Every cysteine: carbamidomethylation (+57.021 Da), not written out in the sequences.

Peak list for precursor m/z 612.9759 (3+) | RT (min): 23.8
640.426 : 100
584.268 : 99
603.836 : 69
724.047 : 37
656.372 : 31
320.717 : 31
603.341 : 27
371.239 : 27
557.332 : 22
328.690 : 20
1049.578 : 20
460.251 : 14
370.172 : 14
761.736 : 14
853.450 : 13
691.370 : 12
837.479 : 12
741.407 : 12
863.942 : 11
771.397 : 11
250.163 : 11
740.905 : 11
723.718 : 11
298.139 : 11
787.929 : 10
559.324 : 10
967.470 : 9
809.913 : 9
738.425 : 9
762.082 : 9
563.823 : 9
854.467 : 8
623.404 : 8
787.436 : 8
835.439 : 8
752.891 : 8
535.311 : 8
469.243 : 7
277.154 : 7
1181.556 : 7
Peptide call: AFNPSHLEAVDPVVEGR
Posterior probability: 0.90
Mods: none | Calculated monoisotopic mass: 1835.9166 Da | Precursor error: -5.8 ppm | Matched intensity: 17% | Cleavages seen: 7 of 16 | Measured neutral mass: 1835.906 Da
Ions assigned:
y4 460.251
y5 559.324
y6 656.372
y6++ 328.690
y7 771.397
y14++ 752.891
y15++ 809.913
b9 967.470
b11 1181.556
y8-NH3 853.450

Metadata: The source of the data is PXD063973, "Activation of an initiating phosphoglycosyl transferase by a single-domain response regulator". Derived from Myxococcus xanthus DK 1622. The protease used was trypsin. Recorded with HCD fragmentation (instrument: Orbitrap Exploris 480).